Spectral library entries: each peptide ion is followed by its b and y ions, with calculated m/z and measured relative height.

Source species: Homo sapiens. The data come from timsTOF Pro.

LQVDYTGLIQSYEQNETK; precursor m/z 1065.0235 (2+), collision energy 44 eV
242.150: 80 <b2>
248.160: 44 <y2>
341.218: 82 <b3>
456.245: 90 <b4>
619.305: 75 <y5>
619.309: 65 <b5>
720.356: 34 <b6>
748.347: 82 <y6>
777.378: 70 <b7>
890.462: 46 <b8>
911.411: 65 <y7>
998.443: 100 <y8>
1003.546: 89 <b9>
1126.501: 51 <y9>
1218.636: 28 <b11>
1239.585: 46 <y10>
1409.691: 77 <y12>
1510.738: 24 <y13>
1510.742: 89 <b13>
1673.802: 32 <y14>

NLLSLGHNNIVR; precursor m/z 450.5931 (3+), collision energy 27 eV
274.187: 52 <y2>
341.218: 42 <b3>
376.712: 59 <y6(2+)>
387.271: 30 <y3>
405.222: 57 <y7(2+)>
425.233: 100 <b8(2+)>
461.764: 53 <y8(2+)>
501.314: 19 <y4>
505.281: 73 <y9(2+)>
561.823: 43 <y10(2+)>
598.356: 52 <b6>
615.357: 70 <y5>
752.416: 28 <y6>
809.438: 36 <y7>
849.458: 58 <b8>
922.522: 49 <y8>
1009.554: 55 <y9>

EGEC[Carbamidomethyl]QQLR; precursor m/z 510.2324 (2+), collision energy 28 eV
416.262: 37 <y3>
544.320: 35 <y4>
704.351: 100 <y5>
833.393: 21 <y6>
890.415: 76 <y7>

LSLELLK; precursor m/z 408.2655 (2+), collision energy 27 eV
201.123: 58 <b2>
260.197: 40 <y2>
373.281: 50 <y3>
443.250: 76 <b4>
502.324: 57 <y4>
556.334: 46 <b5>
615.408: 77 <y5>
702.440: 100 <y6>

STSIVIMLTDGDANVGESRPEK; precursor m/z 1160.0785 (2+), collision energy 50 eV
373.208: 100 <y3>
488.271: 73 <b5>
901.474: 96 <y8>
1086.554: 58 <y10>
1474.677: 34 <y14>

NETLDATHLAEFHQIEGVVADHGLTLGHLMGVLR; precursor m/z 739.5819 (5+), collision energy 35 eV
444.293: 56 <y4>
498.295: 99 <y9(2+)>
575.333: 41 <y5>
598.283: 22 <b11(2+)>
633.871: 75 <y12(2+)>
688.417: 65 <y6>
702.401: 92 <y13(2+)>
745.336: 74 <b7>
804.376: 8 <b14(2+)>
825.476: 69 <y7>
844.967: 65 <y16(2+)>
995.582: 84 <y9>
1003.484: 83 <b18(2+)>
1044.075: 100 <y20(2+)>

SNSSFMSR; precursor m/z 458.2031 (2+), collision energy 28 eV
202.082: 9 <b2>
262.151: 28 <y2>
393.191: 29 <y3>
523.215: 58 <b5>
540.260: 31 <y4>
627.292: 34 <y5>
714.324: 100 <y6>

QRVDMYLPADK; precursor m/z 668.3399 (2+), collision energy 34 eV
333.177: 21 <y3>
430.230: 72 <y4>
499.262: 32 <b4>
543.314: 31 <y5>
630.303: 50 <b5>
706.377: 25 <y6>
793.366: 18 <b6>
837.417: 20 <y7>
906.450: 100 <b7>
1074.540: 36 <b9>
1189.567: 24 <b10>

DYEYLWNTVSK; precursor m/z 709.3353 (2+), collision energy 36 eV
279.098: 62 <b2>
408.140: 72 <b3>
548.304: 70 <y5>
734.383: 36 <y6>
847.467: 58 <y7>
870.367: 65 <b6>
1010.531: 100 <y8>
1139.573: 32 <y9>